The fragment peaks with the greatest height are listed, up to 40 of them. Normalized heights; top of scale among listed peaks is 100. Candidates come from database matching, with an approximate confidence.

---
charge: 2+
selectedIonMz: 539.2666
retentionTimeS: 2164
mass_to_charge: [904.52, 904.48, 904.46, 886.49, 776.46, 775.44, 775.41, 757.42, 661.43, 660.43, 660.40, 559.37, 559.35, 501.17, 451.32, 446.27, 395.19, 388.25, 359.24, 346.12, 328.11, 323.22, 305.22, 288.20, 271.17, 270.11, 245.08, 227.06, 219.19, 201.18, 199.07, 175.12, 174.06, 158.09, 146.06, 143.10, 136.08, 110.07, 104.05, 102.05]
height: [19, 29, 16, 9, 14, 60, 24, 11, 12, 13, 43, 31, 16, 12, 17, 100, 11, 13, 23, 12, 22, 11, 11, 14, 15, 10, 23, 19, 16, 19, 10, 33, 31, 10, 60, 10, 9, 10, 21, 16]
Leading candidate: (+42.01)-MEDTLSALR
P(correct): 99%
PTMs: acetylation on the N-terminus
Theoretical neutral mass: 1076.5172 Da
Mass error: +1.3 ppm
Explained intensity: 67%
Backbone bonds with an ion: 8 of 8
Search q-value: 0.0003
From protein: Xaa-Pro aminopeptidase P (Ahy_B05g079414, A0A444Z9S5)
Residues: 1-9
Protein's organism: Arachis hypogaea
Observed mass: 1076.519 Da
Stretches of unproven order: none
Ions assigned:
175.12	y1
288.20	y2
359.24	y3
446.27	y4
559.35	y5
660.40	y6
775.44	y7
904.48	y8
174.06	b1
158.09	y1-NH3
271.17	y2-NH3
757.42	y7-H2O
501.17	b4-H2O
146.06	a1
227.06	int(ED-H2O)
245.08	int(ED)
328.11	int(EDT-H2O)
346.12	int(EDT)
102.05	E immonium
104.05	M immonium

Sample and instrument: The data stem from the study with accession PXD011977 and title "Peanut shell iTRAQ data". The specimen is from Arachis hypogaea. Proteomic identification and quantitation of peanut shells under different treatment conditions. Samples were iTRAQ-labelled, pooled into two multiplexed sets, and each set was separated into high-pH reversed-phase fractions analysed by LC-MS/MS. Recorded for this sample: run type: fraction series; material: shell; extract: high-pH reversed-phase peptide fraction; itraq channels: mixed treatment conditions. Digestion was done with trypsin. The peptides were measured on TripleTOF 5600.